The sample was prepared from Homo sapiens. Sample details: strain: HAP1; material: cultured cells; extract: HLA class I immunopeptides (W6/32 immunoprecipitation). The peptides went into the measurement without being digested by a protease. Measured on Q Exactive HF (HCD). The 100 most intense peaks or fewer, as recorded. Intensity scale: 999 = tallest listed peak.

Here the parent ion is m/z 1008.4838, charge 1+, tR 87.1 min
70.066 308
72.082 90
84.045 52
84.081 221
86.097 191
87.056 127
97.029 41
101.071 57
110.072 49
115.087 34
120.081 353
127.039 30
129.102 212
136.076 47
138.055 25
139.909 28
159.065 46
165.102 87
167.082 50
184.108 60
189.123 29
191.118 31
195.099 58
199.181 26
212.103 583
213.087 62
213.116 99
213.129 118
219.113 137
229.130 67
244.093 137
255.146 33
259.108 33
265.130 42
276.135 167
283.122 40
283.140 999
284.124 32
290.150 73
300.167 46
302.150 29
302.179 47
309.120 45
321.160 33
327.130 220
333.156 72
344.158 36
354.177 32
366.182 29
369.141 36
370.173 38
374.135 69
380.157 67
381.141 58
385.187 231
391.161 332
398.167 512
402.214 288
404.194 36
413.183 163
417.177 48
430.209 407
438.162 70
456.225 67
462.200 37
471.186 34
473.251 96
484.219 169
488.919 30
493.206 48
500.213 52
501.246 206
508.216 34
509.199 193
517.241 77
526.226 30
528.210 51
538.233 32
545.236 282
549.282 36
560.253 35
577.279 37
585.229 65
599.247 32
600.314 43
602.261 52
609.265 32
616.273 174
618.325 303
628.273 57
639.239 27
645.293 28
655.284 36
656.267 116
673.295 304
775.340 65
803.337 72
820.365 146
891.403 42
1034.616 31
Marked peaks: 70.066 = imm. P, 72.082 = imm. V, 84.045 = imm. Q-NH3, 87.056 = imm. N, 101.071 = imm. Q, 120.081 = imm. F, 189.123 = y2+, 276.135 = b2+, 283.140 = PNA internal, 290.150 = AFA internal, 327.130 = DPN internal, 333.156 = NAF internal, 391.161 = b3+, 398.167 = DPNA internal, 404.194 = NAFA internal, 430.209 = PNAF internal, 471.186 = b4-NH3+, 501.246 = PNAFA internal, 585.229 = b5-NH3+, 602.261 = b5+, 618.325 = y6+, 655.284 = b6-H2O+, 656.267 = b6-NH3+, 673.295 = b6+, 803.337 = b7-NH3+, 820.365 = b7+, 891.403 = b8+
First choice: FQDPNAFAV (confidence 0.99)
Modified residues: none
Formula: C47H65N11O14
Calculated monoisotopic mass: 1007.4712 Da
Error: +5.2 ppm
Intensity explained: 47%
Source protein: Protein NPAT (NPAT, Q14207)
Residues: 232-240
Observed mass: 1007.477 Da
Stretches of unproven order: F1-Q2, P4-N5